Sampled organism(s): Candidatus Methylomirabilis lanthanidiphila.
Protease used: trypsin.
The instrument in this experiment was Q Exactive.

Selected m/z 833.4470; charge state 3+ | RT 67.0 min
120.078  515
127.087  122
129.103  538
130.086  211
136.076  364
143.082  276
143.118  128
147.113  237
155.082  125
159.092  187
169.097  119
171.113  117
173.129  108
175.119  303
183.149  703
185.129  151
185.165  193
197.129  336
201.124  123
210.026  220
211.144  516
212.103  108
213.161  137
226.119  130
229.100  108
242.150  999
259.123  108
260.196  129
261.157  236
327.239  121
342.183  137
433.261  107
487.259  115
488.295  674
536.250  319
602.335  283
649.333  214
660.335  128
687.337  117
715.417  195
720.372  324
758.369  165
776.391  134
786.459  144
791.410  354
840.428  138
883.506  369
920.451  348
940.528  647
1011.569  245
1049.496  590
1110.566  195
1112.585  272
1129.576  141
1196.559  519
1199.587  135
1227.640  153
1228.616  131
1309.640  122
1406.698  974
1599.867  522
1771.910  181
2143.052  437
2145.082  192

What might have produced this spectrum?
  AAVIGDTVGDPFKDTAGPAINPMIK | 0.90

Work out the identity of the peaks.
ion	m/z
y1-H2O	129.103
y1-NH3	130.086
b2	143.082
y1	147.113
internal AGP	226.119
b3	242.150
y2	260.196
internal PMI	342.183
y4	488.295
y5	602.335
internal PFKDTA	660.335
y6	715.417
y7	786.459
y8	883.506
y9	940.528
y10	1011.569
y12	1227.640
y15	1599.867
y17	1771.910

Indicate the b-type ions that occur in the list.
b2 and b3.

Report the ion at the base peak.
The peak at m/z 242.150 belongs to b3, i.e. the first 3 residues (AAV), charge 1+.

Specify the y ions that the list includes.
y1, y2, y4, y5, y6, y7, y8, y9, y10, y12, y15 and y17.

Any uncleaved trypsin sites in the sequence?
1 in total, after K13.